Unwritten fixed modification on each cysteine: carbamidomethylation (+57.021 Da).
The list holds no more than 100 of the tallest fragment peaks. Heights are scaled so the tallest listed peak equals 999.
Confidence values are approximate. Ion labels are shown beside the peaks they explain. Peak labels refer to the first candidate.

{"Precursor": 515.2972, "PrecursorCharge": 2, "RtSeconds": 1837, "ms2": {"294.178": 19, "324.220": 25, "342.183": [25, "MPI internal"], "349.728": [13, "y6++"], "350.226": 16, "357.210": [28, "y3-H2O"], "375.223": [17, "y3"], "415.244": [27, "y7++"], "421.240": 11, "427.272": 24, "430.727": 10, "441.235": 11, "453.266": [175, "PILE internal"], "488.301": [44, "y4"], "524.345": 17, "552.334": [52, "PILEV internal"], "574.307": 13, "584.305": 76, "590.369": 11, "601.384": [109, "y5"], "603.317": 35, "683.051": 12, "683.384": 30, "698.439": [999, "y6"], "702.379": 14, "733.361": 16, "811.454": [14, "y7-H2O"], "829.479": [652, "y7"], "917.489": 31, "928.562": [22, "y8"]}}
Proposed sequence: TVMPILEVK, high, 99%
Elemental formula: C47H84N10O13S | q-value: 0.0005 | Protein match: Protein kinase domain-containing protein (PDIGIT_LOCUS6275, A0A9W4UDX2) | Precursor neutral mass: 1028.580 Da | Order not shown by the fragments: E7-K9

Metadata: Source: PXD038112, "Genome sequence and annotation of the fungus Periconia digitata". organism=Periconia digitata. The sample: strain: Y3 (CNCM I-4278); material: mycelium. The protease here was trypsin. Instrument for these spectra: timsTOF Pro.